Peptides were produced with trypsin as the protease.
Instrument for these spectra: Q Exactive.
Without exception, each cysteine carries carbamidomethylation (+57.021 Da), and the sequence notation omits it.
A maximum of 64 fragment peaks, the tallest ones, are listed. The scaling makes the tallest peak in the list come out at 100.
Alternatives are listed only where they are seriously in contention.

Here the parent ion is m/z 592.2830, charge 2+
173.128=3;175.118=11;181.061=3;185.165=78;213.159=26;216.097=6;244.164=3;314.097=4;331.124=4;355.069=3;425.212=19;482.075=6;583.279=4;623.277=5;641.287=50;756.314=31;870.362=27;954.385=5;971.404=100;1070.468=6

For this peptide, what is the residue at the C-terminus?
Arginine (R)

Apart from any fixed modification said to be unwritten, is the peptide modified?
None.

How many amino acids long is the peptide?
Its length is 10 residues.

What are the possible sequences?
LVTNDSESYR
Match confidence: near certain
Next best: n/a

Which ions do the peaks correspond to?
175.118 [y_1], 185.165 [a_2], 213.159 [b_2], 216.097 [internal-TN], 331.124 [internal-TND], 425.212 [y_3], 583.279 [precursor-H2O^2+], 623.277 [y_5-H2O], 641.287 [y_5], 756.314 [y_6], 870.362 [y_7], 954.385 [y_8-NH3], 971.404 [y_8], 1070.468 [y_9]

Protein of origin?
Ubiquinone/menaquinone biosynthesis C-methyltransferase UbiE (ubiE, Q9HUC0), residues 202 to 211.

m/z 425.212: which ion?
It is y_3 at m/z 425.212: the last 3 residues (SYR), charge 1+.